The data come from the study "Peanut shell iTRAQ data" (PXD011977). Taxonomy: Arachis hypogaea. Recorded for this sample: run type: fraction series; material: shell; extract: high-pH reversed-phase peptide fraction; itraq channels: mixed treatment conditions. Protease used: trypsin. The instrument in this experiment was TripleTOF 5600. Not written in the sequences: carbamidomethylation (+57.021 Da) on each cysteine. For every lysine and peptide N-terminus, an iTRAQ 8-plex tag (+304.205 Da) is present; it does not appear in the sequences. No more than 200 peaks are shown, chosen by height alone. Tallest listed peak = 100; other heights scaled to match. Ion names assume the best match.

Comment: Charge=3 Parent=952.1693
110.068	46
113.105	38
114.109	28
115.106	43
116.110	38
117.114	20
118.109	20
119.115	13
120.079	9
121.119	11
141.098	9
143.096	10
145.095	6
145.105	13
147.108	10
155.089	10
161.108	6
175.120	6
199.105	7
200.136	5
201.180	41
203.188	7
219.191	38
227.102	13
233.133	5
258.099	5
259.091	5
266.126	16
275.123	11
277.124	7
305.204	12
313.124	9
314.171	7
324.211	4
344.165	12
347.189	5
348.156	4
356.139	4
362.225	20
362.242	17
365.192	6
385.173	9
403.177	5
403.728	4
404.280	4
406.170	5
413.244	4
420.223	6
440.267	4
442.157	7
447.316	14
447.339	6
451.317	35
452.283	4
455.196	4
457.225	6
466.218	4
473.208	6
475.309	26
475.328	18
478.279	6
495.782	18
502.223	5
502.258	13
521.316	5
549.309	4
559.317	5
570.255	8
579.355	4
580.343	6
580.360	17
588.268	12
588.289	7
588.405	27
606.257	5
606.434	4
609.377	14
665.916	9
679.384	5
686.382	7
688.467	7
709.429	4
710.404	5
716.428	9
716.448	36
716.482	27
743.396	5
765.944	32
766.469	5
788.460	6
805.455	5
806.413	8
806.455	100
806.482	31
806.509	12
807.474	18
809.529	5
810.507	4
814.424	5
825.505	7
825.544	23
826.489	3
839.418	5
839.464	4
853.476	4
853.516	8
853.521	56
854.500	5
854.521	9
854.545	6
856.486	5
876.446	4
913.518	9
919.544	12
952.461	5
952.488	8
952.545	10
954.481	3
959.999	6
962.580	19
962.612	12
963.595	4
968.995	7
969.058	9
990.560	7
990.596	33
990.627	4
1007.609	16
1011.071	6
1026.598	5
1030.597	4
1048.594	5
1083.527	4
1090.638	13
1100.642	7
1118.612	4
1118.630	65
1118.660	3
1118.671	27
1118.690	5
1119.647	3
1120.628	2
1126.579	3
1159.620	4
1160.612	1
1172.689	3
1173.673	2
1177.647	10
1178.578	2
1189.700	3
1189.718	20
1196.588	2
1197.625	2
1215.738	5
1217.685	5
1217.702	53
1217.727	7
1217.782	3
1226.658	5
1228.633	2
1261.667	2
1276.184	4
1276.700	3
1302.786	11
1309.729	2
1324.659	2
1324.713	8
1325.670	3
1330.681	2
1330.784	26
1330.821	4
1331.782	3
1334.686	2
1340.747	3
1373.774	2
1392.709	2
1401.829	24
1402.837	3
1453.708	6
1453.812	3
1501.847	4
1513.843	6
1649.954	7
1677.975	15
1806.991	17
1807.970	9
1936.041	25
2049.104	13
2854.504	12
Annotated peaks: tag reporter = 113.105 | tag reporter = 114.109 | tag reporter = 115.106 | tag reporter = 116.110 | tag reporter = 117.114 | tag reporter = 118.109 | tag reporter = 119.115 | tag reporter = 121.119 | int PE = 227.102 | int EE = 259.091 | int QH = 266.126 | int HH = 275.123 | int IAE = 314.171 | int AEF = 348.156 | int HQV = 365.192 | y4++ = 403.728 | a2 = 447.316 | y1 = 451.317 | b2 = 475.309 | int HQVI = 478.279 | y2 = 580.360 | b3 = 588.405 | a4 = 688.467 | b4 = 716.448 | b11++ = 765.944 | y4-H2O = 788.460 | y4 = 806.455 | b12++ = 839.464 | b5 = 853.521 | b5 13C = 854.521 | y5 = 919.544 | b14-NH3++ = 959.999 | a6 = 962.580 | b6 = 990.596 | y6 = 1048.594 | a7 = 1090.638 | b7-H2O = 1100.642 | b7 = 1118.630 | y7-H2O = 1159.620 | y7 = 1177.647 | a8 = 1189.718 | b8 = 1217.702 | y8 = 1324.713 | b9 = 1330.784 | b9 13C = 1331.782 | b10 = 1401.829 | b10 13C = 1402.837 | y9 = 1453.708 | b11-NH3 = 1513.843 | b13 = 1806.991 | b14 = 1936.041 | b15 = 2049.104
Hits:
* GILQHHQVIAEFEEIPEEK (confidence 99%)
Theoretical neutral mass: 2853.5486 Da
Explained intensity: 49%
Bond coverage: 16 of 18
Measured neutral mass: 2853.486 Da
Order not shown by the fragments: G1-I2, P16-E17